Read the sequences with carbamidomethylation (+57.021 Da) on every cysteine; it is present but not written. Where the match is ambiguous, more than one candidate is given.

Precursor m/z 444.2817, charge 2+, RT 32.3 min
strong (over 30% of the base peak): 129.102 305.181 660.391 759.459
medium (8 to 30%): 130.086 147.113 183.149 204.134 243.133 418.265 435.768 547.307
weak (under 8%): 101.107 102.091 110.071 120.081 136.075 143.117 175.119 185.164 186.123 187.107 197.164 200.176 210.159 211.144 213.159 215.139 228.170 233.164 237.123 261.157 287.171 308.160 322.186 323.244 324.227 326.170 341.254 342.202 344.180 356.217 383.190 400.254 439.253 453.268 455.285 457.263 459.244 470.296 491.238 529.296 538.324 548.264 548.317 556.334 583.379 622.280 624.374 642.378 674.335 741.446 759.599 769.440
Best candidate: KVLELTGK
Assignment confidence: 99%
Mods: none
Error: +0.1 ppm
Bonds covered: 7 of 7
Taxon: Homo sapiens
Precursor neutral mass: 886.549 Da
Assigned peaks: [(147.113, "y1"), (204.134, "y2"), (305.181, "y3"), (418.265, "y4"), (547.307, "y5"), (660.391, "y6"), (759.459, "y7"), (228.170, "b2"), (341.254, "b3"), (470.296, "b4"), (583.379, "b5"), (741.446, "b7"), (129.102, "y1-H2O"), (130.086, "y1-NH3"), (186.123, "y2-H2O"), (187.107, "y2-NH3"), (287.171, "y3-H2O"), (400.254, "y4-H2O"), (529.296, "y5-H2O"), (642.378, "y6-H2O"), (322.186, "y6-NH3++"), (210.159, "b2-H2O"), (211.144, "b2-NH3"), (323.244, "b3-H2O"), (324.227, "b3-NH3"), (453.268, "b4-NH3"), (101.107, "a1"), (200.176, "a2"), (435.768, "precursor-NH3++"), (185.164, "VL-CO internal"), (213.159, "VL internal"), (215.139, "LT internal"), (243.133, "LE internal"), (326.170, "ELT-H2O internal"), (342.202, "VLE internal"), (344.180, "ELT internal"), (356.217, "LEL internal"), (455.285, "VLEL internal"), (457.263, "LELT internal")]

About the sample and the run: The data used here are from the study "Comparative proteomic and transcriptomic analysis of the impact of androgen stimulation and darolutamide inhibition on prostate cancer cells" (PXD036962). Sample species: Homo sapiens. Sample conditions: strain: VCaP; material: prostate cancer cell line. Enzyme used for proteolysis: trypsin. Tandem mass spectra were obtained on Q Exactive Plus by means of HCD fragmentation.